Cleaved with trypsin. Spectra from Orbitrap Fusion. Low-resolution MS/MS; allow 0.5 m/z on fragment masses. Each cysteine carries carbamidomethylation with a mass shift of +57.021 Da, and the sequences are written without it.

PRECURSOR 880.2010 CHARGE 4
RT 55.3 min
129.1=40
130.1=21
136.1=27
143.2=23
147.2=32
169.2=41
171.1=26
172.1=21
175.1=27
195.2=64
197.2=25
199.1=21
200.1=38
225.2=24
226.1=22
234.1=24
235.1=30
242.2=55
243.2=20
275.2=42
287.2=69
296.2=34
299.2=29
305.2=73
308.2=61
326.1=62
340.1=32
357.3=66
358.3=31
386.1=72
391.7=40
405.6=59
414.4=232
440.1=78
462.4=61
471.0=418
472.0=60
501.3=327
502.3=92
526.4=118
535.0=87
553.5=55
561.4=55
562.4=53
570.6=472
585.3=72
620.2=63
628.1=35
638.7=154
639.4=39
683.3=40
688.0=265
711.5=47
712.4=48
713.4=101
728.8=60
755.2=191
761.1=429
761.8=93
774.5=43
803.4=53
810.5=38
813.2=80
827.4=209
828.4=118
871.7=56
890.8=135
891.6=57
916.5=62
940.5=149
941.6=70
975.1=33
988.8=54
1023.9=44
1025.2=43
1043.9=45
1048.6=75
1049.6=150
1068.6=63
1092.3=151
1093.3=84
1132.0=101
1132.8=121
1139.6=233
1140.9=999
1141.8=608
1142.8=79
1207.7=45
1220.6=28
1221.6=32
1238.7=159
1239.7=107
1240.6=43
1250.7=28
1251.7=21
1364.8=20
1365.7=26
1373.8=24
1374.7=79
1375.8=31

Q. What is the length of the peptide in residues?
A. Its length is 33 residues.

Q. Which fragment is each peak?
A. y1 +K 147.2 | y2 +S 234.1 | y3 +A 305.2 | y5 +PV 501.3 | y12 1250.7 | y13 +N 1364.8 | y21++ 1092.3 | y22++ +P 1140.9 | y22+++ 761.1 | b2 +HG 195.2 | b3 +I 308.2 | b5 +YN 585.3 | b6 +Q 713.4 | b7 +N 827.4 | b7++ 414.4 | b8 +L 940.5 | b8++ 471.0 | b9 +Q 1068.6 | b9++ 535.0 | b10 +A 1139.6 | b10++ 570.6 | b11 +V 1238.7 | y1-H2O 129.1 | y3-H2O 287.2 | b11-H2O 1220.6 | b11-NH3 1221.6 | y22-H2O++ or y22-NH3++ 1132.0 | immonium Y 136.1 | y5 isotope 502.3 | b7 isotope 828.4 | b8 isotope 941.6 | b11 isotope 1239.7 | y12 isotope 1251.7

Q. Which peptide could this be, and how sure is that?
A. HGIYNQNLQAVPPTGSISYINHSTSSIHPVASK - 0.99